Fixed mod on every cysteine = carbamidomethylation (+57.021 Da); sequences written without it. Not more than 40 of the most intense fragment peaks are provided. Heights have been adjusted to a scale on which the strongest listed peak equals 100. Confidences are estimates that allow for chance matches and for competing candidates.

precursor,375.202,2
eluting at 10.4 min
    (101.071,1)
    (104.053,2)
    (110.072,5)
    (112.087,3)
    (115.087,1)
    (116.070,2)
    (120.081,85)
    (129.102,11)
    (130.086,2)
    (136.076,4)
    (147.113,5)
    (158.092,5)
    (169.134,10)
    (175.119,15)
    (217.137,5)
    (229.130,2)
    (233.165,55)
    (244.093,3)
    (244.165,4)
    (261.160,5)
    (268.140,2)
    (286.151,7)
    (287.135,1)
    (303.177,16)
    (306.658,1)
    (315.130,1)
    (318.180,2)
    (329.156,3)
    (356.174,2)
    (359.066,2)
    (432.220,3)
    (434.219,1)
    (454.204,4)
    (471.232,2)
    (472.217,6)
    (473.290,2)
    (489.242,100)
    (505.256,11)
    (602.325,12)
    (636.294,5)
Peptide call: FIGEGAR [very high]
Elemental formula: C33H52N10O10
Cleavages seen: 5 of 6
From protein: 26S proteasome regulatory subunit 8 (PSMC5, P62195)
Residues: 223-229
Neutral mass: 748.389 Da
Residues whose order the peaks leave open: G5-A6
Ion assignments: Imm-R-NH3 at 112.087 | Imm-F at 120.081 | y1-NH3 at 158.092 | y1 at 175.119 | y2-NH3 at 229.130 | a2 at 233.165 | int(GEG) at 244.093 | b2 at 261.160 | y3-NH3 at 286.151 | y3 at 303.177 | int(GEGA) at 315.130 | b3 at 318.180 | y4 at 432.220 | y5-H2O at 471.232 | y5-NH3 at 472.217 | y5 at 489.242 | y6 at 602.325

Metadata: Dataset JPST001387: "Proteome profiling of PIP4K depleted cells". The sample analysed here came from Homo sapiens. Recorded for this sample: strain: U2OS; material: cells. Protein digestion was performed with trypsin. MS/MS acquired on Q Exactive.